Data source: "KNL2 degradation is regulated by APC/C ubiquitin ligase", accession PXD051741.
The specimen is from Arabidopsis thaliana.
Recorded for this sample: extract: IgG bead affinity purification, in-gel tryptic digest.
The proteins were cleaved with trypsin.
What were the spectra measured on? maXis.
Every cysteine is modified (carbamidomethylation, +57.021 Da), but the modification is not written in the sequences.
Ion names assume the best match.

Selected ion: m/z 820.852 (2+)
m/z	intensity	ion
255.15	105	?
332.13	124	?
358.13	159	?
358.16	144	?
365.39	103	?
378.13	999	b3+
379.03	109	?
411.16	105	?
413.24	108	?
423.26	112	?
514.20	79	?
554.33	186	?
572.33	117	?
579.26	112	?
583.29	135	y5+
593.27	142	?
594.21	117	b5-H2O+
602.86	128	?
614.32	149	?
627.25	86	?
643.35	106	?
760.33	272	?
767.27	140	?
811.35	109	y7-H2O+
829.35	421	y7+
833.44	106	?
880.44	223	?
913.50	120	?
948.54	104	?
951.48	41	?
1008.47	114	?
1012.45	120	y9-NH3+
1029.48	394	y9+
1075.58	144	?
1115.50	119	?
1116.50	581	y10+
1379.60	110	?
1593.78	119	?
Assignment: DFDFSSLMDGMFTK [probable, 90%]
Modifications: none
Matched intensity: 43%
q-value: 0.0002
Neutral mass: 1639.689 Da
Residues whose order the peaks leave open: D1-D3, S6-L7, M8-D9, G10-K14